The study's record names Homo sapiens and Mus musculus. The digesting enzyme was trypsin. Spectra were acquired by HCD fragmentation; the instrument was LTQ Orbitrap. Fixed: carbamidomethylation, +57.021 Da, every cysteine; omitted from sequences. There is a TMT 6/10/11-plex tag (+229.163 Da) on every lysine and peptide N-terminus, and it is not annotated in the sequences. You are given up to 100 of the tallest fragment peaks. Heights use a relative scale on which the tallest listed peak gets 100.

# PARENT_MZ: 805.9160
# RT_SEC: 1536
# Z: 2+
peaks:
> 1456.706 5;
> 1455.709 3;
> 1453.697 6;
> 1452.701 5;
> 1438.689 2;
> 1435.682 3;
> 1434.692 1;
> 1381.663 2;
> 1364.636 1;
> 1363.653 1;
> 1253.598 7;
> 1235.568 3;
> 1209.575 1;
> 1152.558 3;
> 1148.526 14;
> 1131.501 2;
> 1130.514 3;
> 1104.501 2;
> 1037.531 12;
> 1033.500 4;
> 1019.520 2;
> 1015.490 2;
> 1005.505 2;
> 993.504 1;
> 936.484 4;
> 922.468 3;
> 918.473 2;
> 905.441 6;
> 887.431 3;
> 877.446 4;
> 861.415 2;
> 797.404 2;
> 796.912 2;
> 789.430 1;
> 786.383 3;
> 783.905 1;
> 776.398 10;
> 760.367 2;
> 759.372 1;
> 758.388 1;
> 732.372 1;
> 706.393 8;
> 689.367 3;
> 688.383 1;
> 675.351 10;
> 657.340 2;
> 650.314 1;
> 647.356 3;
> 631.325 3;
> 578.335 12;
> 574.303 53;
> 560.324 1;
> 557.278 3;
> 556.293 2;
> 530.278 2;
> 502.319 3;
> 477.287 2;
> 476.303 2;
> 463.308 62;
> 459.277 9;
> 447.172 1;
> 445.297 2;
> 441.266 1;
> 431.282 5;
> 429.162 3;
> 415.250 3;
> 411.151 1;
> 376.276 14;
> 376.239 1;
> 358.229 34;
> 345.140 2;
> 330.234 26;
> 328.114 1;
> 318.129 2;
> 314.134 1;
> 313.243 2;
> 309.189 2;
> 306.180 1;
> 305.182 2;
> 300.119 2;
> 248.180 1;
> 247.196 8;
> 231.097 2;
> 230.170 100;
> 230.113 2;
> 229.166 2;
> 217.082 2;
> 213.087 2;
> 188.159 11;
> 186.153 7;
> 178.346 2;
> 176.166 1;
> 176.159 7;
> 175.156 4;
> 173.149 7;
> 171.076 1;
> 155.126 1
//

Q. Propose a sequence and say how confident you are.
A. {"QTDTETQDSK": "98%"}

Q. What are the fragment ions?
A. 376.276: y_1, 463.308: y_2, 578.335: y_3, 706.393: y_4, 936.484: y_6, 1037.531: y_7, 1152.558: y_8, 1253.598: y_9, 358.229: b_1, 459.277: b_2, 574.303: b_3, 675.351: b_4, 905.441: b_6, 1033.500: b_7, 1148.526: b_8, 1235.568: b_9, 445.297: y_2-H2O, 560.324: y_3-H2O, 688.383: y_4-H2O, 689.367: y_4-NH3, 789.430: y_5-H2O, 918.473: y_6-H2O, 1019.520: y_7-H2O, 441.266: b_2-H2O, 556.293: b_3-H2O, 557.278: b_3-NH3, 657.340: b_4-H2O, 786.383: b_5-H2O, 887.431: b_6-H2O, 1015.490: b_7-H2O, 1130.514: b_8-H2O, 1131.501: b_8-NH3, 330.234: a_1, 431.282: a_2, 647.356: a_4, 877.446: a_6, 1005.505: a_7, 796.912: parent-H2O 2+, 797.404: parent-NH3 2+, 213.087: internal-TE-H2O, 217.082: internal-TD, 230.113: internal-TQ, 231.097: internal-TE, 300.119: internal-TDT-H2O, 318.129: internal-TDT, 345.140: internal-TQD, 447.172: internal-TDTE, 230.170: tag ion

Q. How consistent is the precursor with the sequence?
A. The computed m/z is 805.9173; the error is therefore -1.6 ppm.